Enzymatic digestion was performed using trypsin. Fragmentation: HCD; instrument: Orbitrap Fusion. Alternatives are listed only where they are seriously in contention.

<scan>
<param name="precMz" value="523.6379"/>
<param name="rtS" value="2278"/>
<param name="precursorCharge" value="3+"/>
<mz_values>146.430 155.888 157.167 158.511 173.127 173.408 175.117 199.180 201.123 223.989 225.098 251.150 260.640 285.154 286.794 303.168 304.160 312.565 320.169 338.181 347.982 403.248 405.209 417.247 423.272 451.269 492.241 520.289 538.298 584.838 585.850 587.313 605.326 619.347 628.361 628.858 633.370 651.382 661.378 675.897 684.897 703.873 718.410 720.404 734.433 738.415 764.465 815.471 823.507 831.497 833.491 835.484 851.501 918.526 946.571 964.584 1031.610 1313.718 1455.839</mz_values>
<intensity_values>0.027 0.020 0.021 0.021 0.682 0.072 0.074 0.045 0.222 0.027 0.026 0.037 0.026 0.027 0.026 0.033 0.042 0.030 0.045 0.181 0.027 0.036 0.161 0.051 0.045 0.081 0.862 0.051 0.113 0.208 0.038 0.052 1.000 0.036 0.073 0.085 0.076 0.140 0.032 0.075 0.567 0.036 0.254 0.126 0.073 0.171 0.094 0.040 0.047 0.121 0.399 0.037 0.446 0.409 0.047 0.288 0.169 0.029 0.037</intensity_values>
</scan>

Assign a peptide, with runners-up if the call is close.
TVLSHLSLILSTER (near certain, 99%)

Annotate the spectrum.
175.117 (y1 +R), 304.160 (y2 +E), 405.209 (y3 +T), 492.241 (y4 +S), 605.326 (y5 +L), 303.168 (y5^2), 718.410 (y6 +I), 831.497 (y7 +L), 918.526 (y8 +S), 1031.610 (y9 +L), 584.838 (y10^2 +H), 684.897 (y12^2 +LS), 734.433 (y13^2 +V), 201.123 (b2 +TV), 538.298 (b5 +LSH), 651.382 (b6 +L), 738.415 (b7 +S), 851.501 (b8 +L), 964.584 (b9 +I), 587.313 (y5-18), 619.347 (y11-18^2), 675.897 (y12-18^2), 520.289 (b5-18), 720.404 (b7-18), 833.491 (b8-18), 417.247 (b8-18^2), 946.571 (b9-18), 173.127 (a2), 823.507 (a8), 225.098 (internal SH), 251.150 (internal HL), 338.181 (internal LSH), 451.269 (internal LSHL)

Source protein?
Uncharacterized protein (FEAC_19770, A0A0D8FVH6), residues 285 to 298.